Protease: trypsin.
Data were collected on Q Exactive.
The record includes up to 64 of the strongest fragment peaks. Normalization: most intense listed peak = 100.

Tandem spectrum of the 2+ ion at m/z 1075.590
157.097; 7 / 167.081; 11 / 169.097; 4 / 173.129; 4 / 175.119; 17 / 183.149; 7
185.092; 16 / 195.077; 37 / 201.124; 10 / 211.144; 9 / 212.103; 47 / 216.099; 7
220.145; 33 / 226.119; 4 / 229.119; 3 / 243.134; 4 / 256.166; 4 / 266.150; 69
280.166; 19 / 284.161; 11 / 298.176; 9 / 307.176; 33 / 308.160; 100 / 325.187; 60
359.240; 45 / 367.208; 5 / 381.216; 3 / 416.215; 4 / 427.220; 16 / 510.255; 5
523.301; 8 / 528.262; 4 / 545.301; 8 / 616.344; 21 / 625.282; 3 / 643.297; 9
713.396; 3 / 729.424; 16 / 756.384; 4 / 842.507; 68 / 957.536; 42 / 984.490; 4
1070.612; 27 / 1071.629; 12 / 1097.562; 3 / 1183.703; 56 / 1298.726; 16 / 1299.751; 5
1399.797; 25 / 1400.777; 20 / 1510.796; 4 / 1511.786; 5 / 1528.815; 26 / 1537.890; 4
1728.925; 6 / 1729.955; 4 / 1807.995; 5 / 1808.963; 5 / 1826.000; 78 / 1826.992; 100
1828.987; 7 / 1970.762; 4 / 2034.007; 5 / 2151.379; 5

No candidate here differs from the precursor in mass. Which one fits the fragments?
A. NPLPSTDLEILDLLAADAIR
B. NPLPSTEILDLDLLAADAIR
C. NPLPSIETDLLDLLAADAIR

Pick C, NPLPSIETDLLDLLAADAIR. Match counts for b and y ions: 13 for A, 13 for B and 16 for C.

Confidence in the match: near certain
Interpreted peaks: 175.119 y1, 359.240 y3, 545.301 y5, 616.344 y6, 729.424 y7, 842.507 y8, 957.536 y9, 1070.612 y10, 1183.703 y11, 1298.726 y12, 1399.797 y13, 1528.815 y14, 1728.925 y16, 1826.000 y17, 212.103 b2, 325.187 b3, 1510.796 y14-H2O, 1511.786 y14-NH3, 1807.995 y17-H2O, 1808.963 y17-NH3, 195.077 b2-NH3, 307.176 b3-H2O, 308.160 b3-NH3, 157.097 int PS-CO, 167.081 int PS-H2O, 173.129 int SI-CO, 183.149 int PL-CO, 185.092 int PS, 201.124 int SI, 211.144 int PL, 229.119 int DL, 243.134 int IE, 256.166 int LAA, 280.166 int LPS-H2O, 298.176 int LPS, 427.220 int PSIE, 528.262 int PSIET, 643.297 int PSIETD, 1826.992 y17 iso1